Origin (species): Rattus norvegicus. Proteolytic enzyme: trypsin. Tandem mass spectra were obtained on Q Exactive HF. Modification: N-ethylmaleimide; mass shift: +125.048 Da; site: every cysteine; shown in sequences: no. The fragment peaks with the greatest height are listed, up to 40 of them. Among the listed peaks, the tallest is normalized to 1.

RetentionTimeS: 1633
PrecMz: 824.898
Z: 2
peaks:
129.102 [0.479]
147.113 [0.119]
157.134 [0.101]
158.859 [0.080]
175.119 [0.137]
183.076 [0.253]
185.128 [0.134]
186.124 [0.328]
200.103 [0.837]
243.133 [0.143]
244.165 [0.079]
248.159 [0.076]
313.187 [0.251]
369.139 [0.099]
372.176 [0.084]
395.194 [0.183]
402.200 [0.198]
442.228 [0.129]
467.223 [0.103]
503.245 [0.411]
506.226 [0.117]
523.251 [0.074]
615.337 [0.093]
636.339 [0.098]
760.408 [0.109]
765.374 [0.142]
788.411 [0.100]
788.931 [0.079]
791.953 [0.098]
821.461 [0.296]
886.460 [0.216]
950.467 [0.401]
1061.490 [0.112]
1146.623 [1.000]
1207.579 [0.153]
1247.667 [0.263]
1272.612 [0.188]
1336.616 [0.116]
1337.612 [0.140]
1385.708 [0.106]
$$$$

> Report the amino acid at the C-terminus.
Lysine (K)

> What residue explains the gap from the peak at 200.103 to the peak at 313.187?
They sit 113.084 apart, and that matches leucine or isoleucine (L/I) (residue mass 113.084).

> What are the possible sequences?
{"AQLEEQGQELQM(ox)TK": "99%"}

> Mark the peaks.
y1+ at 147.113, y2+ at 248.159, y3+ at 395.194, y4+ at 523.251, y5+ at 636.339, y6+ at 765.374, y8+ at 950.467, y10+ at 1207.579, y11+ at 1336.616, b2+ at 200.103, b3+ at 313.187, b4+ at 442.228, y1-H2O+ at 129.102, y4-NH3+ at 506.226, y8-CH4SO+ at 886.460, y8-NH3++ at 467.223, y9-NH3+ at 1061.490, y11-CH4SO+ at 1272.612, b2-NH3+ at 183.076, int(LEE) at 372.176, y11+ 13C at 1337.612

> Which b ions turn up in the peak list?
b2, b3 and b4.